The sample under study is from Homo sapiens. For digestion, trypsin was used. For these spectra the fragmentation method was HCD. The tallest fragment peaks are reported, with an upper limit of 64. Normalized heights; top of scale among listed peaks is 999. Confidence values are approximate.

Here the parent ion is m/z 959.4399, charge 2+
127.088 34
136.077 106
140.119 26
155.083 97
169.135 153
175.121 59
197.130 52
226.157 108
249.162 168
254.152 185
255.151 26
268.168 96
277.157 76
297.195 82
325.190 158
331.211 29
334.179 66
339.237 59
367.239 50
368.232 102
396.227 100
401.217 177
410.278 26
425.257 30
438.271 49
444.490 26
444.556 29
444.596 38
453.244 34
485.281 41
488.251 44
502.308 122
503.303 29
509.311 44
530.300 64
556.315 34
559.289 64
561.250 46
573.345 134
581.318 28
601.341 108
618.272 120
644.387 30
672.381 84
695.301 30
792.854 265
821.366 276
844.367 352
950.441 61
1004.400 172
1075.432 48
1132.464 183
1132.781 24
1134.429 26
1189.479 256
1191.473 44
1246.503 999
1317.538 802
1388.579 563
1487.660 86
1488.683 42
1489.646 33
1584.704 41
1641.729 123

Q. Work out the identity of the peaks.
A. y12 at 1246.503, y13 at 1317.538, y14 at 1388.579, y7 at 844.367, y17²⁺ at 821.366, y16²⁺ at 792.854, y11 at 1189.479, int(GPV) at 254.152, y10 at 1132.464, y3 at 401.217, y8 at 1004.400, a2 at 249.162, int(GPVA) at 325.190, int(PV-CO) at 169.135, a6 at 573.345, y17 at 1641.729, a5 at 502.308, y5 at 618.272, b6 at 601.341, imm(Y) at 136.077, int(PVAAG) at 396.227, int(GP) at 155.083, int(LGP) at 268.168, y15 at 1487.660, b7 at 672.381, b2 at 277.157, b3 at 334.179, b5 at 530.300, precursor-H2O²⁺ at 950.441, y1 at 175.121, int(PV) at 197.130, int(LGPV) at 367.239, y9 at 1075.432, y4 at 561.250, y16 at 1584.704, int(GP-CO) at 127.088

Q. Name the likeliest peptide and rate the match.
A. YLGPVAAGGGAC[Carbamidomethyl]PEGC[Carbamidomethyl]PER
Certainty: 0.99
Other candidates: none

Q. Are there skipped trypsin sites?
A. Zero missed sites.

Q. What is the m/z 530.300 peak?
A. The peak at m/z 530.300 comes from b5, that is, the first 5 residues (YLGPV), charge 1+.

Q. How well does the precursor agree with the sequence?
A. Theory gives m/z 959.4327; the error is then +7.5 ppm.

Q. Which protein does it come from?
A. Endothelin-converting enzyme-like 1 (ECEL1, O95672), residues 84 to 102.